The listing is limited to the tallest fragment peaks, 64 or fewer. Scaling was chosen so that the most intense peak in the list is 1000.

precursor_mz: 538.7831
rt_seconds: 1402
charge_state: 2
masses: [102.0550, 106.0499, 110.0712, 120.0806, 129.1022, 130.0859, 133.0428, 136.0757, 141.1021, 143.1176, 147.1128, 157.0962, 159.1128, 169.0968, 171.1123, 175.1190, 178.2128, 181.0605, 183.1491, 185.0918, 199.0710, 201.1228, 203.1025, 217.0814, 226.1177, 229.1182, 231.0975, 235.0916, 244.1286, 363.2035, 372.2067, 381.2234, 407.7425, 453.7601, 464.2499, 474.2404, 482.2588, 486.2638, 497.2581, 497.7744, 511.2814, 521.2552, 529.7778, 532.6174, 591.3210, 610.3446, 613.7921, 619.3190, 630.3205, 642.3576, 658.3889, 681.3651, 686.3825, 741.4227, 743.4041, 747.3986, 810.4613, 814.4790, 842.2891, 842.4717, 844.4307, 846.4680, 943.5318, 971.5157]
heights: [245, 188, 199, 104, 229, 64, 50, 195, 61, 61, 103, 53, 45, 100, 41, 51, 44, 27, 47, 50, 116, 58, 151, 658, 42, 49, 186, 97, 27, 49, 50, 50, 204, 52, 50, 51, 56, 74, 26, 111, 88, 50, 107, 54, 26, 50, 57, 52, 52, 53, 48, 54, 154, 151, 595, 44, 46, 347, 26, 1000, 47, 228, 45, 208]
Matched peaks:
y1 +S: 106.0499
y2 +E: 235.0916
y7: 747.3986
y8 +V: 846.4680
b2 +TE: 231.0975
b4 +VR: 486.2638
b6 +SL: 686.3825
b7 +G: 743.4041
b7(2+): 372.2067
b8 +V: 842.4717
b9 +E: 971.5157
y2-18: 217.0814
b7-18(2+): 363.2035
a2: 203.1025
a6: 658.3889
a8: 814.4790
a9: 943.5318
precursor-18(2+): 529.7778
internal GV-28: 129.1022
internal LG-28: 143.1176
internal GV: 157.0962
internal LG: 171.1123
internal SL: 201.1228
internal EV: 229.1182
immonium E: 102.0550
Possible peptides:
  TEVRSLGVES: almost certain
PTMs: none; Molecular formula: C44H77N13O18; Intensity explained: 65%; Cleavages seen: 7 of 9; Precursor neutral mass: 1075.552 Da; Peptide ends: one end was not made by the enzyme

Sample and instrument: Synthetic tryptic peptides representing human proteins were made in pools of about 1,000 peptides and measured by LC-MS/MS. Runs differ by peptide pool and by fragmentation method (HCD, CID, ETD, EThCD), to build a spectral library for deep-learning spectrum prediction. Recorded for this sample: run type: standard; material: synthetic tryptic peptide pool. The mass spectrometer used was Orbitrap Fusion ETD, with HCD as the fragmentation method. The peptides are synthetic standards.